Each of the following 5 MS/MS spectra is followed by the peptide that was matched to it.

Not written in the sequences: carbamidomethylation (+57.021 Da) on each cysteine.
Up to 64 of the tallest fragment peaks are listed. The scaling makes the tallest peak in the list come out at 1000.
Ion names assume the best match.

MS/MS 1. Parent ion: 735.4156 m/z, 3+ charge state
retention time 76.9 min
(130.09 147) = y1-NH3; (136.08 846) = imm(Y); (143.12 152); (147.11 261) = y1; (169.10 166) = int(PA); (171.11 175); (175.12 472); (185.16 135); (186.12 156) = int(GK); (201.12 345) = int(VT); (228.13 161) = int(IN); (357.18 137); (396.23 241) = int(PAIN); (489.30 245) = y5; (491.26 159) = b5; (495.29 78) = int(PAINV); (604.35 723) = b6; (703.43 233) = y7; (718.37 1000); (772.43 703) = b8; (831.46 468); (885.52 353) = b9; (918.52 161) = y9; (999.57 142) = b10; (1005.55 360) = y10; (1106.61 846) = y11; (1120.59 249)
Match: AGKYAIPAINVTSSQTLSAALK
Posterior probability: 99%

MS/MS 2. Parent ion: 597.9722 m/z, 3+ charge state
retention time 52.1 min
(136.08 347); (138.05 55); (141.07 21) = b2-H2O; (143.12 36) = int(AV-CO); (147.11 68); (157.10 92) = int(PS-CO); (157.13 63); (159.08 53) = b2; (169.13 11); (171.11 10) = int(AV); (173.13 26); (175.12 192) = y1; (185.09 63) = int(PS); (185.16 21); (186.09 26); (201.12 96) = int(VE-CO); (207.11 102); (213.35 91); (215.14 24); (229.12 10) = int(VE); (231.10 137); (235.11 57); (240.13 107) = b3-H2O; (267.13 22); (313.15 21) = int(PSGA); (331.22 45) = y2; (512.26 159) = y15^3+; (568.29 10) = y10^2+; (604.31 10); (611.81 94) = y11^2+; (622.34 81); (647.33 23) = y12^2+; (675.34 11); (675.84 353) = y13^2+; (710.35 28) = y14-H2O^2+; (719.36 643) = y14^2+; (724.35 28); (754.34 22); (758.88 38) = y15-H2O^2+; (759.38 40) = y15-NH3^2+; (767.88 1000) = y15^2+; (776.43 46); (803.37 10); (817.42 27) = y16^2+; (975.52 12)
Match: ASVPSGASTGAFEAVERR
Posterior probability: 99%

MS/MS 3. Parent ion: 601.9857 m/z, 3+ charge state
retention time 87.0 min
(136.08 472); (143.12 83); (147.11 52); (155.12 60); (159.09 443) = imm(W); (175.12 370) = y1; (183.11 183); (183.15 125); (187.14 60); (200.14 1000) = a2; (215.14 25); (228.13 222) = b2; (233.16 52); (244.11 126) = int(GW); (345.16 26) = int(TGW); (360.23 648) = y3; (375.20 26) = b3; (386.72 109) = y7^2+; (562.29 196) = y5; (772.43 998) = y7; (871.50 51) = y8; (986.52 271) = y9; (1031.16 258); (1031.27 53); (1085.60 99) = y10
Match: NLFTGWVDVPLSDKGR
Posterior probability: 99%

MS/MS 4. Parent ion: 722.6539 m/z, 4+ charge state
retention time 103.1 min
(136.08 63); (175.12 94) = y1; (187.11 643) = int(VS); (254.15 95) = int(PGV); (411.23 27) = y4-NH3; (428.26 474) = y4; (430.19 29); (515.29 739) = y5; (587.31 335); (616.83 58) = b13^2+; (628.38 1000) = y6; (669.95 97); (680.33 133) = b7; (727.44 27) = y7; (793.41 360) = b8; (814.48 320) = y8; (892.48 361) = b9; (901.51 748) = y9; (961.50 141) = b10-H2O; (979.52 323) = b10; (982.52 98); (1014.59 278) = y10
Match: LGHAVDSIVSPGVIVSGGEVISSVLSPGVR
Posterior probability: 90%

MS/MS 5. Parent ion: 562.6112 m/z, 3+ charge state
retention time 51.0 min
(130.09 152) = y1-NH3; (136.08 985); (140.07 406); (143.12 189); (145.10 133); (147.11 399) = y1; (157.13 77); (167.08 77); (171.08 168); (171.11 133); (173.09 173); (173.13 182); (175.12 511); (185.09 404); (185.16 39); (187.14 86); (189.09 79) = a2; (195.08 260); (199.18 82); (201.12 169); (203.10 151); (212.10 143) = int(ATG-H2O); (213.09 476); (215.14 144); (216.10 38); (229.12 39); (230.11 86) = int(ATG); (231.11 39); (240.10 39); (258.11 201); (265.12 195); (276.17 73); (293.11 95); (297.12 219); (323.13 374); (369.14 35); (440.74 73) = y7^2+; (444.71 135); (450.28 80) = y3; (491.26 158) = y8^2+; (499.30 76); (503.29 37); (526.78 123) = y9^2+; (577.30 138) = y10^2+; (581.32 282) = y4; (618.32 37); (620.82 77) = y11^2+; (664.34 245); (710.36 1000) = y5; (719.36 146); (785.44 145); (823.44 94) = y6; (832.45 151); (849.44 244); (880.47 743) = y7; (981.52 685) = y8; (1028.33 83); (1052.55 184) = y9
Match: DTQTSTATGIEMFRK
Posterior probability: 99%

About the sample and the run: Digestion: trypsin. Measurements were performed with Q Exactive as the instrument.